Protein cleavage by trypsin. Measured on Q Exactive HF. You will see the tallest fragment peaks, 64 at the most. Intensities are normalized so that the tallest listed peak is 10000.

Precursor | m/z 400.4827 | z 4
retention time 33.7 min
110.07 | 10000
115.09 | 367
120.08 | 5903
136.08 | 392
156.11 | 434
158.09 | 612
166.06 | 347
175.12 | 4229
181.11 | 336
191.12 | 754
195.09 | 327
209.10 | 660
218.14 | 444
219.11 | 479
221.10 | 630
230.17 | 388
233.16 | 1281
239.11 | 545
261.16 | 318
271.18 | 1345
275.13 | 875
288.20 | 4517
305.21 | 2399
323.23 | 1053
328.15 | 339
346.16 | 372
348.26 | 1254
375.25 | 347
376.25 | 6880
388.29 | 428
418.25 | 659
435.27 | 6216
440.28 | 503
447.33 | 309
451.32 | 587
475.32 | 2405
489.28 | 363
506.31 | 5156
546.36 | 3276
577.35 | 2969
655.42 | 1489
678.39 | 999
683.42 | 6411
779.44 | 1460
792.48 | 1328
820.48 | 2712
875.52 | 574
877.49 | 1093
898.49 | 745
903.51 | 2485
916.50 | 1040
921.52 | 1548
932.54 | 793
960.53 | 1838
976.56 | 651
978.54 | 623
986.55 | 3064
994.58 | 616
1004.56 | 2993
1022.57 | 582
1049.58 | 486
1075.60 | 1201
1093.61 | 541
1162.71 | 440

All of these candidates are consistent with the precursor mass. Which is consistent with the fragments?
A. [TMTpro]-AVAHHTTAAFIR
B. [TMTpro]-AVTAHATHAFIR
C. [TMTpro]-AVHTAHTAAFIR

The answer is A. Totals of matched b and y ions: 17 for A, 8 for B and 12 for C.

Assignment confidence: confident, 99%
Labelled peaks:
- 175.12: y(1)
- 288.20: y(2)
- 435.27: y(3)
- 218.14: y(3)++
- 506.31: y(4)
- 577.35: y(5)
- 678.39: y(6)
- 779.44: y(7)
- 916.50: y(8)
- 376.25: b(1)
- 475.32: b(2)
- 546.36: b(3)
- 683.42: b(4)
- 820.48: b(5)
- 921.52: b(6)
- 1022.57: b(7)
- 1093.61: b(8)
- 158.09: y(1)-NH3
- 271.18: y(2)-NH3
- 418.25: y(3)-NH3
- 489.28: y(4)-NH3
- 898.49: y(8)-H2O
- 903.51: b(6)-H2O
- 1004.56: b(7)-H2O
- 1075.60: b(8)-H2O
- 348.26: a(1)
- 447.33: a(2)
- 655.42: a(4)
- 792.48: a(5)
- 994.58: a(7)
- 181.11: int. AH-CO
- 191.12: int. AF-CO
- 209.10: int. AH
- 219.11: int. AF
- 221.10: int. HT-H2O
- 233.16: int. FI-CO
- 239.11: int. HT
- 261.16: int. FI
- 275.13: int. HH
- 346.16: int. AHH
- 110.07: imm H
- 120.08: imm F
- 305.21: cleaved tag